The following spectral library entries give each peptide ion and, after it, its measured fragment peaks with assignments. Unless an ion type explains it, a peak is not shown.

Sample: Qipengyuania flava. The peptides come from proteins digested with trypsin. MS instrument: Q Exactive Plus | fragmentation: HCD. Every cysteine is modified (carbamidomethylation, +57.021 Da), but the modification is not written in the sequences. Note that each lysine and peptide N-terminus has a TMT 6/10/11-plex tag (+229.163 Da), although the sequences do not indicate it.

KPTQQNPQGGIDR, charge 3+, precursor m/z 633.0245
	101.071:115 "imm Q"
	112.087:75 "imm R-NH3"
	158.093:104 "y1-NH3"
	175.118:999 "y1"
	226.119:90 "int(PQ)"
	230.170:662 "whole tag"
	294.218:123 "b1^2"
	342.747:66 "b2^2"
	371.695:122 "y7^2"
	393.267:104 "b3^2"
	457.298:279 "b4^2"
	517.275:222 "y5"
	521.330:365 "b5^2"
	569.835:73 "b6-NH3^2"
	578.345:730 "b6^2"
	587.428:271 "b1"
	618.362:78 "b7-NH3^2"
	627.021:67 "prec-H2O^3"
	627.351:775 "prec-NH3^3"
	645.337:114 "y6"
	690.907:63 "b8^2"
	742.379:596 "y7"
	747.928:86 "b10^2"
	856.424:287 "y8"
	861.977:123 "b12^2"
	862.471:201 "b12^2 M+1"
	1155.692:95 "b6"
	1310.642:353 "y12"
Estimated probability: 0.99

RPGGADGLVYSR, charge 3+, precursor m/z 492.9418
	112.087:157 "imm R-NH3"
	136.075:808 "imm Y"
	158.092:361 "y1-NH3"
	175.119:889 "y1"
	230.170:384 "whole tag"
	245.124:123 "y2-NH3"
	392.219:999 "b6^2"
	420.727:152 "b7^2"
	425.214:393 "y3"
	477.271:458 "b8^2"
	486.937:114 "prec-H2O^3"
	487.270:153 "prec-NH3^3"
	524.282:395 "y4"
	526.806:677 "b9^2"
	580.337:144 "b4-NH3"
	637.367:126 "y5"
	676.375:95 "y6-H2O"
	694.389:642 "y6"
	809.408:129 "y7"
Estimated probability: 0.99

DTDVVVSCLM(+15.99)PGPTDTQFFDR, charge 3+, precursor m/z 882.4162
	120.081:87 "imm F"
	133.043:153 "imm C(cam)"
	155.082:87 "int(PG)"
	175.119:201 "y1"
	230.170:352 "whole tag"
	248.070:51 "int(SC)"
	345.197:79 "b1"
	437.213:83 "y3"
	468.211:82 "int(PGPTD)"
	561.271:279 "b3"
	563.762:80 "y9^2"
	584.281:81 "y4"
	640.798:238 "y11^2"
	660.339:515 "b4"
	759.407:999 "b5"
	813.386:230 "y6"
	858.478:376 "b6"
	861.087:92 "prec-CH4SO^3"
	927.492:116 "b7-H2O"
	928.417:102 "y7"
	945.508:138 "b7"
	1029.468:90 "y8"
	1105.535:112 "b8"
	1126.519:167 "y9"
	1183.537:143 "y10"
	1218.621:50 "b9"
	1280.593:823 "y11"
Estimated probability: 0.99

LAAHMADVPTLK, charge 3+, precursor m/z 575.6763
	104.053:137 "imm M"
	110.071:588 "imm H"
	171.113:41 "int(PT-CO)"
	199.107:38 "int(PT)"
	230.169:556 "whole tag"
	287.191:43 "y3-NH3^2"
	311.696:745 "b4^2"
	315.258:51 "a1"
	318.112:56 "int(MAD)"
	343.252:136 "b1"
	344.233:106 "y4^2"
	376.275:741 "y1"
	377.217:232 "b5^2"
	412.733:155 "b6^2"
	414.289:97 "b2"
	470.249:999 "b7^2"
	485.327:516 "b3"
	489.358:397 "y2"
	590.408:546 "y3"
	594.391:94 "a4"
	622.386:286 "b4"
	687.458:763 "y4"
	806.459:95 "b6-H2O"
	939.487:142 "b7"
Estimated probability: 0.99

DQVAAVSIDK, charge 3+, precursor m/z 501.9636
	143.117:119 "int(VA-CO)"
	171.112:32 "int(VA)"
	173.128:321 "int(SI-CO)"
	187.107:37 "int(VS)"
	201.123:51 "int(SI)"
	230.169:485 "whole tag"
	302.700:29 "y3^2"
	345.194:108 "b1"
	376.275:707 "y1"
	473.255:398 "b2"
	491.302:999 "y2"
	544.330:145 "a3"
	572.322:495 "b3"
	604.386:277 "y3"
	643.359:836 "b4"
	686.401:66 "a5"
	691.418:568 "y4"
	714.397:906 "b5"
	790.477:47 "y5"
	813.461:135 "b6"
	882.489:137 "b7-H2O"
Estimated probability: 0.99

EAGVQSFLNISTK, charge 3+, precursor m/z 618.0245
	101.071:89 "imm Q"
	102.055:31 "imm E"
	120.081:945 "imm F"
	200.139:110 "int(VQ-CO)"
	207.112:98 "int(SF-CO)"
	228.134:138 "int(VQ)"
	230.170:358 "whole tag"
	235.107:53 "int(SF)"
	359.211:61 "b1"
	376.275:524 "y1"
	430.249:27 "b2"
	477.324:387 "y2"
	487.267:225 "b3"
	558.341:92 "a4"
	564.354:999 "y3"
	586.340:420 "b4"
	677.435:197 "y4"
	714.397:271 "b5"
	774.451:83 "y5-NH3"
	783.415:320 "b6-H2O"
	791.483:222 "y5"
	801.428:374 "b6"
	904.559:28 "y6"
	930.487:119 "b7-H2O"
	948.498:236 "b7"
	1061.574:71 "b8"
	1175.616:82 "b9"
Estimated probability: 0.99